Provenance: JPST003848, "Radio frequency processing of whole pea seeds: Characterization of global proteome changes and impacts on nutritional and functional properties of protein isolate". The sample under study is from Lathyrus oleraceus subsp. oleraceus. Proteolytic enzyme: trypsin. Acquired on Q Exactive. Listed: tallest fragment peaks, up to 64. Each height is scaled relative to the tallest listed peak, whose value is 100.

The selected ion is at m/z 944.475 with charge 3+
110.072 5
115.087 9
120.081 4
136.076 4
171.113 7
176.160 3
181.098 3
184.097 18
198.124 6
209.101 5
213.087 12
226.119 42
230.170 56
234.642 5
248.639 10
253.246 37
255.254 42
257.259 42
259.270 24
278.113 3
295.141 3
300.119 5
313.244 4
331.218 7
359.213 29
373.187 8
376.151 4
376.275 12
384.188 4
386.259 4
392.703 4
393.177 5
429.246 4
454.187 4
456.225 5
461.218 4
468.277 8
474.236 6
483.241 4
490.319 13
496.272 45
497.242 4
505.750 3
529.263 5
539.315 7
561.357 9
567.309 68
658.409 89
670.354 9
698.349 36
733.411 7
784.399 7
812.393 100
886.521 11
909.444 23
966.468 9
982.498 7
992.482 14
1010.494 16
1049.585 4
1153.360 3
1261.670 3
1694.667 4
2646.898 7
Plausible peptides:
- (tmt)-EHAMNPTPQFTSPDYK(succ)PANK(tmt) (highly likely, 90%)
Mods: a TMT 6/10/11-plex tag on the N-terminus, succinylation on K16 and a TMT 6/10/11-plex tag on K20 | Chemical formula: C120[13C]8H193N29[15N]2O39S | Matched intensity: 72% | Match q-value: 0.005 | Protein match: NADPH-dependent aldehyde reductase 1 (KIW84_030484, A0A9D4XPH4) | Position in protein: 20-39 | Taxon: Pisum sativum | Measured neutral mass: 2830.403 Da
Peak labels: y1 376.275, y2 490.319, y3 561.357, y4 658.409, y5 886.521, y6 1049.585, y8 1261.670, b1 359.213, b2 496.272, b2^2+ 248.639, b3 567.309, b4 698.349, b5 812.393, b6 909.444, b7 1010.494, b7^2+ 505.750, b7-H2O 992.482, b7-NH3^2+ 497.242, a1 331.218, a2 468.277, a3 539.315, a4 670.354, a5 784.399, a7 982.498, internal-PQ-CO 198.124, internal-PD 213.087, internal-PQ 226.119, internal-SPD 300.119, internal-PQF 373.187, internal-PDY 376.151, internal-HAMN 454.187, internal-TPQF 474.236, immonium H 110.072, immonium F 120.081, immonium Y 136.076, whole tag 230.170